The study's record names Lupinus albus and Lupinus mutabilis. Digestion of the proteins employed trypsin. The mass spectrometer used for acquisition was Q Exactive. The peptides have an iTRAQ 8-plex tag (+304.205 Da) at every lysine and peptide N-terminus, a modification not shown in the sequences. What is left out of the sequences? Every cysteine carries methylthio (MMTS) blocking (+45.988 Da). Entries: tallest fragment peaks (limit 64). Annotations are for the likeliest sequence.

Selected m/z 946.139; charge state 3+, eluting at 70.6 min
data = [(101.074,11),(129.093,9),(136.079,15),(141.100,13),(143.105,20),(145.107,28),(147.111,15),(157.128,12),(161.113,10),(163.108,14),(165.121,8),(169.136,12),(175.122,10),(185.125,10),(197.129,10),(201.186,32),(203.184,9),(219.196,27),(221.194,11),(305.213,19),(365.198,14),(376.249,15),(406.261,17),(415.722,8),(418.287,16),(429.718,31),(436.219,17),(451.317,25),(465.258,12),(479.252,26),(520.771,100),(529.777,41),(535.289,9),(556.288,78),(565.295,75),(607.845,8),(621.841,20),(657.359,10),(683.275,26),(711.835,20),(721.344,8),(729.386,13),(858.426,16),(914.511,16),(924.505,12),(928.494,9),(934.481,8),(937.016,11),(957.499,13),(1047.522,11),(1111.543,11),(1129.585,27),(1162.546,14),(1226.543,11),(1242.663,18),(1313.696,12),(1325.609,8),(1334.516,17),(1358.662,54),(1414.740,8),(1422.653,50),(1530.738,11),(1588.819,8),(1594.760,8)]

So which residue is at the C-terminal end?
Arginine [R].

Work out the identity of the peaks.
175.122 -> y1 | 436.219 -> y4 | 535.289 -> y5 | 1226.543 -> y11 | 1325.609 -> y12 | 1422.653 -> y13 | 711.835 -> y13^2 | 1594.760 -> y15 | 1162.546 -> y22^2 | 376.249 -> b1 | 729.386 -> b4 | 365.198 -> b4^2 | 858.426 -> b5 | 429.718 -> b5^2 | 957.499 -> b6 | 479.252 -> b6^2 | 529.777 -> b7^2 | 1129.585 -> b8 | 565.295 -> b8^2 | 1242.663 -> b9 | 621.841 -> b9^2 | 1313.696 -> b10 | 657.359 -> b10^2 | 1414.740 -> b11 | 1358.662 -> y13-CH4SO | 1530.738 -> y15-CH4SO | 520.771 -> b7-H2O^2 | 556.288 -> b8-H2O^2 | 169.136 -> internal-PV-CO | 197.129 -> internal-PV | 305.213 -> tag ion

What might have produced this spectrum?
AHTDEVTAIATPVDNSDM(+15.99)IVSSSR
Estimated confidence: high, 99%

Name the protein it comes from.
Guanine nucleotide-binding protein subunit beta-like protein (Lalb_Chr22g0353321, A0A6A4N7X1, Lupinus albus), residues 13 to 36.

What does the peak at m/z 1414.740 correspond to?
The signal at m/z 1414.740 corresponds to b11, namely the first 11 residues (AHTDEVTAIAT), charge 1+.

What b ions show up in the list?
b1, b4, b5, b6, b7, b8, b9, b10 and b11.

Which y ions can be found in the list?
y1, y4, y5, y11, y12, y13, y15 and y22.